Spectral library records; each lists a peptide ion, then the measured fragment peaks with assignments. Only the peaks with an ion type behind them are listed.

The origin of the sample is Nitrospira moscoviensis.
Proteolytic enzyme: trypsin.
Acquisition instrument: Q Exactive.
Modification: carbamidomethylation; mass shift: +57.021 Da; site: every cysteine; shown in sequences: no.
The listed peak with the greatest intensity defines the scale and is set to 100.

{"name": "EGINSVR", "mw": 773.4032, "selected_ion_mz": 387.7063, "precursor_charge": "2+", "masses": [86.0967, 175.1182, 475.2607, 72.0813, 458.2342, 361.2178, 87.0554, 169.0600, 102.0550, 84.0447, 143.1173, 158.0918, 184.0707, 274.1859, 187.0704, 159.0757, 112.0869, 286.1624, 457.2503, 171.1119, 645.3672, 257.1601, 202.0821, 228.1326, 588.3421], "heights": [100.0, 48.9, 24.4, 18.5, 18.3, 16.7, 11.4, 7.7, 7.6, 7.2, 6.6, 6.3, 4.4, 4.3, 3.9, 3.8, 3.6, 3.1, 2.5, 2.3, 2.2, 2.1, 1.9, 1.6, 1.4], "ion": ["Imm-L/I", "y1", "y4", "Imm-V", "y4-NH3", "y3", "Imm-N", "b2-H2O", "a1", "Imm-E-H2O", "int(GI-CO)", "y1-NH3", "int(NS-H2O)", "y2", "b2", "a2", "Imm-R-NH3", "y5-NH3^2+", "y4-H2O", "int(GI)", "y6", "y2-NH3", "int(NS)", "int(IN)", "y5"]}
Reliability: 0.99

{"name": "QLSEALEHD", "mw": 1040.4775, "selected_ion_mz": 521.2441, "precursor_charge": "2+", "masses": [271.1023, 110.0711, 214.1537, 86.0966, 584.2657, 382.1342, 400.1465, 288.1176, 84.0445, 224.1383, 800.3337, 511.2485, 101.0709, 513.2289, 102.0550, 225.1225, 512.2365, 624.3325, 253.0916, 312.1536, 440.2113, 242.1494, 695.2959, 713.3074, 270.1080, 451.2286, 380.1904], "heights": [100.0, 84.0, 49.7, 41.3, 22.3, 19.1, 18.9, 17.3, 16.7, 16.4, 16.3, 15.6, 14.5, 14.3, 13.5, 11.3, 11.1, 9.3, 8.0, 7.7, 7.1, 7.0, 6.4, 5.9, 5.7, 5.2, 4.6], "ion": ["y2", "Imm-H", "a2", "Imm-L/I", "y5", "y3-H2O", "y3", "int(SEA)", "Imm-E-H2O", "b2-H2O", "y7", "b5-H2O", "a1", "y4", "Imm-E", "b2-NH3", "p-H2O^2+", "b6-H2O", "y2-H2O", "b3-NH3", "b4-H2O", "b2", "y6-H2O", "y6", "int(SEA-H2O)", "int(ALEH)", "int(LEH)"]}
Reliability: 0.99